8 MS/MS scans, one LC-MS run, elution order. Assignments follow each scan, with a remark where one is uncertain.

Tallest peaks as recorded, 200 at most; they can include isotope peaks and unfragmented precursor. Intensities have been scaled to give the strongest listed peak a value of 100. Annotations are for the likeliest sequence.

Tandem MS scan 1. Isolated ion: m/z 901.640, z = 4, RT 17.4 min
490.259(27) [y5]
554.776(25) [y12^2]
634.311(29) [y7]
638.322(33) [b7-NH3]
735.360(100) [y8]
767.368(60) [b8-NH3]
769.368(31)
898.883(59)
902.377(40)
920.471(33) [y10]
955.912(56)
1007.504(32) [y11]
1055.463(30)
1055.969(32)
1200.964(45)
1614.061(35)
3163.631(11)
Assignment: QGGNGKIEGTFDC[+57.0215]ESNNEEANEDTSGKTGSGQGTK
Confidence: 60%
Other contenders: none found

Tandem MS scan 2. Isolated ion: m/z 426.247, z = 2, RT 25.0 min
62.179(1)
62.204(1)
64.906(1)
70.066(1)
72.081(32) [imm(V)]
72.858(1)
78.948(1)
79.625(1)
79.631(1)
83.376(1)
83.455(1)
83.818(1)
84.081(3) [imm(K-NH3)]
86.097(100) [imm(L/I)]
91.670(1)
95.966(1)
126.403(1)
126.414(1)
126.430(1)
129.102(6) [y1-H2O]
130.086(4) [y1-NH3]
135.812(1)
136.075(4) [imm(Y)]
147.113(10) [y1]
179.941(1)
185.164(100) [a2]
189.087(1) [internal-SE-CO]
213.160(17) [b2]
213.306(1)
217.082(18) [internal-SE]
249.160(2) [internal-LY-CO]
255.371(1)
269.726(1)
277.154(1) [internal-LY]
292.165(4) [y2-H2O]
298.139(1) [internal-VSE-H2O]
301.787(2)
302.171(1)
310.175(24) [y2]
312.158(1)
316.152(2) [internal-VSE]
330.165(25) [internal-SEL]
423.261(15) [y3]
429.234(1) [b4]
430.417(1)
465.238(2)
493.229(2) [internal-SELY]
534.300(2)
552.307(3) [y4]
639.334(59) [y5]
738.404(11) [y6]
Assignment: LVSELYK
Confidence: 99%
Other contenders: none found
Bonds covered: 6 of 6
Protein match: dynamin GTPase (SMACR_08468, A0A8S8ZH50)
Species: Sordaria macrospora

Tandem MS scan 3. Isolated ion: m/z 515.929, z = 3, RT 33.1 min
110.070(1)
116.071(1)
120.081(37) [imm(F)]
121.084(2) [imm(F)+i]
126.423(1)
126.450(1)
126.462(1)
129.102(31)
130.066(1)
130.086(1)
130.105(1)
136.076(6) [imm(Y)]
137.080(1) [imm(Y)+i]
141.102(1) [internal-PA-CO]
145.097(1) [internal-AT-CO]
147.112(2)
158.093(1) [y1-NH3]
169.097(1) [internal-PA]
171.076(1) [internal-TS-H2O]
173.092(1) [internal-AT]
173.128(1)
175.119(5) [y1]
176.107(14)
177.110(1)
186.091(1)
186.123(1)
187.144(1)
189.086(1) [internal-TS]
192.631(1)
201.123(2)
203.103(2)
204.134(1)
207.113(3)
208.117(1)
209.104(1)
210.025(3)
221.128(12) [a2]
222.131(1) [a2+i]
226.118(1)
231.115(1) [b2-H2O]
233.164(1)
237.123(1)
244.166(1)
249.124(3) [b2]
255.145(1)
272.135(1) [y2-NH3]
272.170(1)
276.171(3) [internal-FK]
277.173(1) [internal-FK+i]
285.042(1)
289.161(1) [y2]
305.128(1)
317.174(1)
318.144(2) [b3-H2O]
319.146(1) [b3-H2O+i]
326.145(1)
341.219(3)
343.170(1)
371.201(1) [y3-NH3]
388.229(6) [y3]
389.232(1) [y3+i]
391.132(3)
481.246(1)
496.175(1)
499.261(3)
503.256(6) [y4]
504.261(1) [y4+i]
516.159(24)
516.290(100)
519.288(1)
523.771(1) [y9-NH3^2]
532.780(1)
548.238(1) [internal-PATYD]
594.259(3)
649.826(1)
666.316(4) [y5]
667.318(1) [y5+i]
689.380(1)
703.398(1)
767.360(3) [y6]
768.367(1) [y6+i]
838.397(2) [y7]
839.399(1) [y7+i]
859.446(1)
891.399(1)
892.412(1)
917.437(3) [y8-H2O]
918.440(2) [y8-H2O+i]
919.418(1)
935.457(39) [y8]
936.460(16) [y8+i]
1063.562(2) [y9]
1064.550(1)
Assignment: FTSFKPATYDVNR
Confidence: 99%
Other contenders: none found
Bonds covered: 10 of 12
Protein match: ATP synthase subunit d, mitochondrial (SMACR_01321, A0A8S8ZZT6)
Species: Sordaria macrospora

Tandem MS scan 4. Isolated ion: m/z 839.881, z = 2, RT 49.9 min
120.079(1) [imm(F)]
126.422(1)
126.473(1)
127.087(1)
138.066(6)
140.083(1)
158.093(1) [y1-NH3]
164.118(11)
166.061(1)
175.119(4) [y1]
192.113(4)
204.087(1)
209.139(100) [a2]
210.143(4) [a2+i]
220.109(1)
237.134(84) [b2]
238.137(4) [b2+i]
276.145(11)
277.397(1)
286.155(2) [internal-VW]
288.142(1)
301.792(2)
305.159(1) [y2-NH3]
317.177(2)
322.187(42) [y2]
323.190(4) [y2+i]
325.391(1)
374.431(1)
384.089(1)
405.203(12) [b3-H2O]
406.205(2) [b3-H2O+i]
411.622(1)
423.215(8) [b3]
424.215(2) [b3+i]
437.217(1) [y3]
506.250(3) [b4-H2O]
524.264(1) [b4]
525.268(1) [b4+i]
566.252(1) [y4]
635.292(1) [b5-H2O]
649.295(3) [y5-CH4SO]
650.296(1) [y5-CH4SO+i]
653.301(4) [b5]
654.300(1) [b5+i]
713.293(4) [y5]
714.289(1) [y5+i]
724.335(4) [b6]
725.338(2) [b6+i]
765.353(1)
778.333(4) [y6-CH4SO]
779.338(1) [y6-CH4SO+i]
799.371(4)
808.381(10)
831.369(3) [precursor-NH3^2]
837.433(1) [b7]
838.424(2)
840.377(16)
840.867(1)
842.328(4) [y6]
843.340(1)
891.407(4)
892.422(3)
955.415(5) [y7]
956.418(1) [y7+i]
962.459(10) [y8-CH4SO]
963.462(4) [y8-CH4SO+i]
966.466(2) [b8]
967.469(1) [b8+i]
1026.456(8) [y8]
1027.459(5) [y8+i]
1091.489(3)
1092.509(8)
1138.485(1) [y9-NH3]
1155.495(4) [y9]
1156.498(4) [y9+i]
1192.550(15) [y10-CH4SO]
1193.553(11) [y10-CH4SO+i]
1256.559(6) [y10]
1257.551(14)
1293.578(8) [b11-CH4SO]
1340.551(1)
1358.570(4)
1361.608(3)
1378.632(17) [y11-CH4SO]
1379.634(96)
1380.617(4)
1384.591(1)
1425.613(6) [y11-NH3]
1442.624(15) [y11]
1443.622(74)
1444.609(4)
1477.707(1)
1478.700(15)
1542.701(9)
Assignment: HVWTEALEM[+15.9949]EDFR
Confidence: 99%
Other contenders: none found
Bonds covered: 11 of 12
Protein match: MPN domain-containing protein (SMACR_01502, A0A8S8ZL55)
Species: Sordaria macrospora

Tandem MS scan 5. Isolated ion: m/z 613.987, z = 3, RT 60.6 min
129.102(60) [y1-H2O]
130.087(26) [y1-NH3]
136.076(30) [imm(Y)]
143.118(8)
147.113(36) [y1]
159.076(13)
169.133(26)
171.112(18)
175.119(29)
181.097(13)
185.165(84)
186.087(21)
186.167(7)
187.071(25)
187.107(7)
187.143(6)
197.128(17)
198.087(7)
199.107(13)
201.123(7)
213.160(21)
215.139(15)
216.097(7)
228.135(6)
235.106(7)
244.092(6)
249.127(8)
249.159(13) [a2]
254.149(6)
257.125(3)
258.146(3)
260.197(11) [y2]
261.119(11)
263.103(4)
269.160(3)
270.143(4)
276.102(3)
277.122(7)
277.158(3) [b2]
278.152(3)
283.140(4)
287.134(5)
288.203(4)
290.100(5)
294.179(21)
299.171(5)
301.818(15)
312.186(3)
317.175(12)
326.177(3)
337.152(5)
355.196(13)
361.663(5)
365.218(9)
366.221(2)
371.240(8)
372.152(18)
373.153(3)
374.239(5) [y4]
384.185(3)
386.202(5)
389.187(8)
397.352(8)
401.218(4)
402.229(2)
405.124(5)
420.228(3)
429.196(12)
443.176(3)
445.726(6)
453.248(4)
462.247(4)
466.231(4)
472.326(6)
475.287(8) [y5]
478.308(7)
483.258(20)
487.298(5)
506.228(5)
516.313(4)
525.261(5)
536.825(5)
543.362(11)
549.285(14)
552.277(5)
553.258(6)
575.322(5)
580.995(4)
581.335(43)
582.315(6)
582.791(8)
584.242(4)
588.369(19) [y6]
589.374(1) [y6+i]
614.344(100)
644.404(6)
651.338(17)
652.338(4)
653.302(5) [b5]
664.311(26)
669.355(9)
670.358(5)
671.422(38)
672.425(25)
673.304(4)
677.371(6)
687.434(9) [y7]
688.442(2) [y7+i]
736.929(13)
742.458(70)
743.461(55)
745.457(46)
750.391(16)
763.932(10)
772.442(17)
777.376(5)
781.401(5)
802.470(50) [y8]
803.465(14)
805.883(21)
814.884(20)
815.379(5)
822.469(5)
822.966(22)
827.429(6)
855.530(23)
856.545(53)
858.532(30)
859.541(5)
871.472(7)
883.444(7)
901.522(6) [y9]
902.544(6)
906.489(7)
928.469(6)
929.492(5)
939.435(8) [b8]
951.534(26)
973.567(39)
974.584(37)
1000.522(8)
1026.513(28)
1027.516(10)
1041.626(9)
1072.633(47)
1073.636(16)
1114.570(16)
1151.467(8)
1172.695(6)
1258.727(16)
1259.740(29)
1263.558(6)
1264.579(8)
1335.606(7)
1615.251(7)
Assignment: YLM[+15.9949]QTSQAVDVITGGIK
Confidence: 90%
Other contenders: none found
Bonds covered: 10 of 16
Protein match: Peptidase M20 dimerisation domain-containing protein (SMACR_08404, A0A8S8ZI54)
Species: Sordaria macrospora
Likely interfering peptide: VPTANVSVVDLTVRIEK, charge 3, m/z 614.02; its peaks: 197.128 b2; 483.258 b5; 644.404 y5; 669.355 b7; 745.457 y6; 973.567 y8; 1072.633 y9; 1258.727 y11

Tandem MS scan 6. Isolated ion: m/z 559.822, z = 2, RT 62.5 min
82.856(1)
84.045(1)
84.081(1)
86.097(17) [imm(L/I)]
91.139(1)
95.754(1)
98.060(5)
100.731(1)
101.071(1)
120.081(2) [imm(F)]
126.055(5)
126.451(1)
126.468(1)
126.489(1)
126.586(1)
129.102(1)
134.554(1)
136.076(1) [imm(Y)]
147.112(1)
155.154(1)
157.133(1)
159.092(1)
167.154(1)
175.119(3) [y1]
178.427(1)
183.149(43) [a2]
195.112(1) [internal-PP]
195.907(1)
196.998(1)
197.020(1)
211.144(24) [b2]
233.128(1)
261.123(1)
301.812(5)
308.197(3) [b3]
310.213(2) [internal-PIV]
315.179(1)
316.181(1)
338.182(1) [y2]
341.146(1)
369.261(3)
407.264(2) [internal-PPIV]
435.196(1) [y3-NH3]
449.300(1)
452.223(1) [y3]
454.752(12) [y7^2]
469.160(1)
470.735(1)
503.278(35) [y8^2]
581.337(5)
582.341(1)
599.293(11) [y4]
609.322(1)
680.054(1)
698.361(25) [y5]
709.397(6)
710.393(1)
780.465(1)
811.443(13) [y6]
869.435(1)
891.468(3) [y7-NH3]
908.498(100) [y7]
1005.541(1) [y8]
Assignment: LPPIVFNYR
Confidence: 99%
Other contenders: none found
Bonds covered: 8 of 8
Protein match: Fungal lipase-type domain-containing protein (SMACR_03086, A0A8S8ZEI7)
Species: Sordaria macrospora

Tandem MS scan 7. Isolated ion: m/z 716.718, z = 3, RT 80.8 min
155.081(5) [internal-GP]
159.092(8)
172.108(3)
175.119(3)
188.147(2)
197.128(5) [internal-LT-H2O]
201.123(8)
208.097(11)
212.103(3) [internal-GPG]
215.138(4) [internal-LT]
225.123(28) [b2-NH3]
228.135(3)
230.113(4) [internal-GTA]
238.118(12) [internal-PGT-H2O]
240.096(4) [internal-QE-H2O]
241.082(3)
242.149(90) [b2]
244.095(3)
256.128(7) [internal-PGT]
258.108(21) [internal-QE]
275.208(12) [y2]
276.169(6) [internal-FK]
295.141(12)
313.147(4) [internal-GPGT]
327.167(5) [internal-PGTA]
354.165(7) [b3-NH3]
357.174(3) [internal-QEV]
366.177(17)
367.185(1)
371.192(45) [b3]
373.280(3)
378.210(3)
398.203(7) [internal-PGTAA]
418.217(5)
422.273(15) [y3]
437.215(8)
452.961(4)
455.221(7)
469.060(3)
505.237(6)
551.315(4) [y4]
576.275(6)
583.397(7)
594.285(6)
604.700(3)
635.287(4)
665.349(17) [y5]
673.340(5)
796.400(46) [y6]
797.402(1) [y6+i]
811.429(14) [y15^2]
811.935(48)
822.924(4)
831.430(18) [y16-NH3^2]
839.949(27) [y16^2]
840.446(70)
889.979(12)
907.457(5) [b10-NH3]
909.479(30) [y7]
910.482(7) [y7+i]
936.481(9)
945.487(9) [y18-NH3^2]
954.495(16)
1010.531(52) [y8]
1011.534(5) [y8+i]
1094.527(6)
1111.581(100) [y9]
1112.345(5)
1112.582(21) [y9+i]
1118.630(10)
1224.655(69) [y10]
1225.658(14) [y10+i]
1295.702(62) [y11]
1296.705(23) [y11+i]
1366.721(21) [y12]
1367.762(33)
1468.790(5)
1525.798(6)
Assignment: IQEVGPGTAALTTLMNEFKK
Confidence: 99%
Other contenders: none found
Bonds covered: 15 of 19
Protein match: Probable endonuclease LCL3 (SMACR_05033, A0A8S9A2R0)
Species: Sordaria macrospora

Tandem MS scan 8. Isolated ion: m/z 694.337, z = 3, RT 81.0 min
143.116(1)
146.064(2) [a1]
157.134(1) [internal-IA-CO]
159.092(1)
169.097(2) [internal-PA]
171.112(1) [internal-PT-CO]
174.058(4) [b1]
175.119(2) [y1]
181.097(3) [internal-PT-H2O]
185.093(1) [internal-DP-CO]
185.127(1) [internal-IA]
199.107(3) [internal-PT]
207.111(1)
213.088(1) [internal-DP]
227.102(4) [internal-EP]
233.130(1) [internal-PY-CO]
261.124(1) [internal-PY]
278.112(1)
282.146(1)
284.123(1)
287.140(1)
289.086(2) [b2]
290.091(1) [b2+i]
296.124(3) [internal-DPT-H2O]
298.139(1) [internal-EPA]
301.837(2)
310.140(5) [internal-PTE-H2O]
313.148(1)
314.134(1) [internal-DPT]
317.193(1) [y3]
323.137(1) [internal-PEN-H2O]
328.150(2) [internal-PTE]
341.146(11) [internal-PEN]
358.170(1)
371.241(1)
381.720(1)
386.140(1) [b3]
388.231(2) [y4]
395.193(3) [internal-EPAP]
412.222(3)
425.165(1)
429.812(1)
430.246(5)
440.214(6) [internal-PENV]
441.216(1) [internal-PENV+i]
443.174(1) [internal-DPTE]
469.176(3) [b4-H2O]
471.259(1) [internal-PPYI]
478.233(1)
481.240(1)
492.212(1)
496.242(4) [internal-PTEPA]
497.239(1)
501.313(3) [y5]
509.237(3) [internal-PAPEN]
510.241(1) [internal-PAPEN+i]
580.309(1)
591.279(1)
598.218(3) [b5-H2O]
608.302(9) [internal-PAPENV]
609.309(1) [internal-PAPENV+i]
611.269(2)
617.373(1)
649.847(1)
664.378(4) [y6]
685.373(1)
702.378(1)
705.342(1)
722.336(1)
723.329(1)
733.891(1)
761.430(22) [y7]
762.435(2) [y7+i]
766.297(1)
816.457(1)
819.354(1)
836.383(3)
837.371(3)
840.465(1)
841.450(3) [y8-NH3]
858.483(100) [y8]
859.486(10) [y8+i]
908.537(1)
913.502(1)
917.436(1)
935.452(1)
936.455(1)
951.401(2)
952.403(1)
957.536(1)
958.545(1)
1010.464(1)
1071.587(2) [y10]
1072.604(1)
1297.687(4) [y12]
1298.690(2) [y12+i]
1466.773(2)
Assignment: [+42.0106]-MDPTEPAPENVPPYIAAAR
Confidence: 99%
Other contenders: none found
Bonds covered: 12 of 18
Protein match: Maf-like protein (SMACR_02861, A0A8S8ZX43)
Species: Sordaria macrospora

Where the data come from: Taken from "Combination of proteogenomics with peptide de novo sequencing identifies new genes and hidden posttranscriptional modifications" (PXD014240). Sampled organism(s): Sordaria macrospora. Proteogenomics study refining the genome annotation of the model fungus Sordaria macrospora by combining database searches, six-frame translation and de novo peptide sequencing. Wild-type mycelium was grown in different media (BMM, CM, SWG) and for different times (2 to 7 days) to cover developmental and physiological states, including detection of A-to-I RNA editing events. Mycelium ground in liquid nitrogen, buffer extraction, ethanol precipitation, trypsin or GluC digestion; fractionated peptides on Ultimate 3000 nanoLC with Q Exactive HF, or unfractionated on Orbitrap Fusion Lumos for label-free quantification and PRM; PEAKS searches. Sample details: strain: R19027 (wild type); genotype: wild type; genome: PRJNA391581; material: mycelium; time: 7 days; medium: BMM liquid medium; method: trypsin digestion, pH 8. The protease used was trypsin.